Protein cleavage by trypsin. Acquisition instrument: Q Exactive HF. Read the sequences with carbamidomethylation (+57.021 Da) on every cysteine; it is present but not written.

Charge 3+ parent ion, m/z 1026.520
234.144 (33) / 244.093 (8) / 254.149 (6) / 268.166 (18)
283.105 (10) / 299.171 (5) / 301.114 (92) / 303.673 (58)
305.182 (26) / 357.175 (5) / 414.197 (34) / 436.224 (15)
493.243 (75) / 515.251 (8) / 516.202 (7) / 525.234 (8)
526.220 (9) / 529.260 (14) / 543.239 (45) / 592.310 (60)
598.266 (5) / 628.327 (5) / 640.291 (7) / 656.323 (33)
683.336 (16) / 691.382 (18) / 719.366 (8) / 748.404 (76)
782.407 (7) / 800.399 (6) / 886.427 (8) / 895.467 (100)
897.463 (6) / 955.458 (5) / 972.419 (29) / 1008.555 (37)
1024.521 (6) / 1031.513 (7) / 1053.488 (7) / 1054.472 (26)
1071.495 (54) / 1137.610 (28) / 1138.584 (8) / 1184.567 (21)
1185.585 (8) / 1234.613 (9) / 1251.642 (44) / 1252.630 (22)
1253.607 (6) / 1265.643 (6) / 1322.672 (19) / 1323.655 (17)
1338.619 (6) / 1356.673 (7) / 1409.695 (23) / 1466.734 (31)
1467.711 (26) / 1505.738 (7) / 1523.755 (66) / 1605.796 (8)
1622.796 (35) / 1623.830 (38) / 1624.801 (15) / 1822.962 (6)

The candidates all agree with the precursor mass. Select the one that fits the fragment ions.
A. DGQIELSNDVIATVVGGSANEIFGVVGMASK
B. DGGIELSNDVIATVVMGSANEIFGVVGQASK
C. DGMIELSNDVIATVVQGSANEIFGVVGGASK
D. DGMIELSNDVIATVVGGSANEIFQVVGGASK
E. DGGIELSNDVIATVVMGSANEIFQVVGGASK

(A)
Count of matched b and y ions: 25 for A, 3 for B, 2 for C, 2 for D and 3 for E.

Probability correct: 99%
What each peak is: y2 at 234.144, int NE at 244.093, b3-18 at 283.105, int GQI at 299.171, b3 at 301.114, y3 at 305.182, int NEI at 357.175, b4 at 414.197, y4 at 436.224, y5 at 493.243, b5-18 at 525.234, b5-17 at 526.220, b5 at 543.239, y6 at 592.310, a6 at 628.327, b6 at 656.323, y7 at 691.382, y8 at 748.404, y9 at 895.467, b9 at 972.419, y10 at 1008.555, b10-18 at 1053.488, b10-17 at 1054.472, b10 at 1071.495, y11 at 1137.610, b11 at 1184.567, y12-17 at 1234.613, y12 at 1251.642, y13 at 1322.672, y27-18^2 at 1323.655, b13 at 1356.673, y14 at 1409.695, y15 at 1466.734, y16-18 at 1505.738, y16 at 1523.755, y17-17 at 1605.796, y17 at 1622.796, y19 at 1822.962